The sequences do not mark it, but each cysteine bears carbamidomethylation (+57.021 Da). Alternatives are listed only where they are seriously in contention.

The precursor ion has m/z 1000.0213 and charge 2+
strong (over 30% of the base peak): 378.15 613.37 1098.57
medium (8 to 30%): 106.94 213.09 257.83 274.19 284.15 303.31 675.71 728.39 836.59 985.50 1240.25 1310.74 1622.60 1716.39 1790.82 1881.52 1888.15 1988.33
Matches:
  FDTPDLLVLQEDPLEVR: 0.90
Modified residues: none; Monoisotopic mass: 1998.0310 Da; Explained intensity: 52%; Backbone bonds with an ion: 6 of 16; Source protein: C2 domain-containing protein (Tb11.02.1630, Q386A0); Location: 56-72; Measured neutral mass: 1998.028 Da
Ions assigned: 613.37 = y5, 1098.57 = y9, 985.50 = y8, 274.19 = y2, 1310.74 = y11, 213.09 = PD internal, 728.39 = y6

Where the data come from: The sample analysed here came from Trypanosoma brucei. The protease here was trypsin. MS instrument: Q Exactive. Where isotope peaks gave a fragment's charge, it was converted to its singly charged m/z.